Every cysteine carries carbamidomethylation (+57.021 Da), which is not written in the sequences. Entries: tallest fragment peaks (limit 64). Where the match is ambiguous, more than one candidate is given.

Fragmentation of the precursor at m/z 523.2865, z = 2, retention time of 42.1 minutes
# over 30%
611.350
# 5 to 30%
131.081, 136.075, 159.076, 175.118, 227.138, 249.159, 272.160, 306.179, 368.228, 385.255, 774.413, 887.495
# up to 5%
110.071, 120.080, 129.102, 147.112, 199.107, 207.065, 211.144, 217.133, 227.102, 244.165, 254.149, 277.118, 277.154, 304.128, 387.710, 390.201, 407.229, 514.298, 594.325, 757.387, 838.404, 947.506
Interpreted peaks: 175.118 = y1 +R; 385.255 = y3 +PI; 514.298 = y4 +E; 611.350 = y5 +P; 306.179 = y5^2; 774.413 = y6 +Y; 387.710 = y6^2; 887.495 = y7 +L; 159.076 = b2 +SA; 272.160 = b3 +L; 368.228 = y3-17; 594.325 = y5-17; 757.387 = y6-17; 254.149 = b3-18; 131.081 = a2; 244.165 = a3; 199.107 = internal PE-28; 211.144 = internal PI; 227.102 = internal PE; 249.159 = internal LY-28; 277.154 = internal LY; 136.075 = imm(Y)
Likeliest peptide: SALYPEPIR
Conf.: very high, 99%
Formula: C48H76N12O14
Calculated monoisotopic mass: 1044.5604 Da
Matched intensity: 91%
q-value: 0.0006
Neutral mass: 1044.558 Da

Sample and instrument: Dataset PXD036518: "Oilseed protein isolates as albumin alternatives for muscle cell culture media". Sample details: organism: Brassica napus; material: rapeseed protein isolate; extract: alkaline extraction, acid precipitation, soluble at pH 7.2, ultrafiltration 3 kDa. The protease used was trypsin. Fragmentation by HCD; spectra measured on Orbitrap Exploris 480.